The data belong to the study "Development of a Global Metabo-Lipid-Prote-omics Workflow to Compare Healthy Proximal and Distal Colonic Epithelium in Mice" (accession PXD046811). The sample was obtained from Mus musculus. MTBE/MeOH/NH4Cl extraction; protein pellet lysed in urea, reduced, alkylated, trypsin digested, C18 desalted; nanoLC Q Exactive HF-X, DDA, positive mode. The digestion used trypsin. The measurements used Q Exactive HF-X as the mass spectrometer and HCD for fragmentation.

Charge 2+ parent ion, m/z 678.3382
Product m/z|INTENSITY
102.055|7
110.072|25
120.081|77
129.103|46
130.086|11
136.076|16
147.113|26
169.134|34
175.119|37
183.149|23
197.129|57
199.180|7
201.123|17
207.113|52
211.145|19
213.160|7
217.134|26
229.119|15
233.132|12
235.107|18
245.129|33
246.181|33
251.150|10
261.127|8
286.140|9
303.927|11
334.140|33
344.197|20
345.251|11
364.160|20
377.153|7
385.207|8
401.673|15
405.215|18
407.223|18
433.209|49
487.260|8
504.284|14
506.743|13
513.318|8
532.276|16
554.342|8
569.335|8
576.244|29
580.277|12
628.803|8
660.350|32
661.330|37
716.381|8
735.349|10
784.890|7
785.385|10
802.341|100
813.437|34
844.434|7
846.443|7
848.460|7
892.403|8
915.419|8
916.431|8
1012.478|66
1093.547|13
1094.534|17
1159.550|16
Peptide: VPFPIPEPDGC(cam)K (confidence 0.99)
Formula: C62H94N14O18S
Monoisotopic mass: 1354.6591 Da
Precursor error: +2.0 ppm
Explained intensity: 40%
Backbone bonds with an ion: 7 of 11
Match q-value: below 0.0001
Ions assigned: imm(E) (102.055), imm(F) (120.081), y1-H2O (129.103), y1-NH3 (130.086), y1 (147.113), a2 (169.134), b2 (197.129), b3 (344.197), y7++ (401.673), y9++ (506.743), y5 (576.244), y10++ (580.277), y11++ (628.803), y7 (802.341), y8 (915.419), y9 (1012.478), y10 (1159.550)